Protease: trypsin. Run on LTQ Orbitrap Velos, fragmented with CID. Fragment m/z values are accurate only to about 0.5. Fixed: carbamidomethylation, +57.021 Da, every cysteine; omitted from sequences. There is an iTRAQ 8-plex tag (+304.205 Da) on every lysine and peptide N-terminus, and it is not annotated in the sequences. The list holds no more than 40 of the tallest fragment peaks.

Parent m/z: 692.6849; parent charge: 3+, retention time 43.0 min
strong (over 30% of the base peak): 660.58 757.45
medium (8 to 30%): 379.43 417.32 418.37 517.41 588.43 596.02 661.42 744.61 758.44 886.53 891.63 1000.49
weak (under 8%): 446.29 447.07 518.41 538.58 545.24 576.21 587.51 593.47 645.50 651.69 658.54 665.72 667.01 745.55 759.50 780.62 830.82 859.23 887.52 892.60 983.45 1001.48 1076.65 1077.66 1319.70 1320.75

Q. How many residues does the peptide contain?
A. 17 residues long.

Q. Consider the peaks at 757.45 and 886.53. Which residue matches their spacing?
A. They sit 129.08 apart, and that matches glutamate (E) (residue mass 129.04).

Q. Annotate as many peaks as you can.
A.
417.32  y4+
545.24  y5+
757.45  y7+
379.43  y7++
886.53  y8+
1000.49  y9+
593.47  y11++
667.01  y12++
780.62  y15++
517.41  b2+
588.43  b3+
645.50  b4+
744.61  b5+
891.63  b6+
1076.65  b8+
596.02  b9++
1319.70  b10+
660.58  b10++
859.23  b14++
983.45  y9-NH3+
518.41  b2+ iso1
745.55  b5+ iso1
758.44  y7+ iso1
892.60  b6+ iso1
1001.48  y9+ iso1
1077.66  b8+ iso1
1320.75  b10+ iso1

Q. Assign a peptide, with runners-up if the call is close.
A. LVAGVM(+15.99)GQNEPDQGGQR [99%]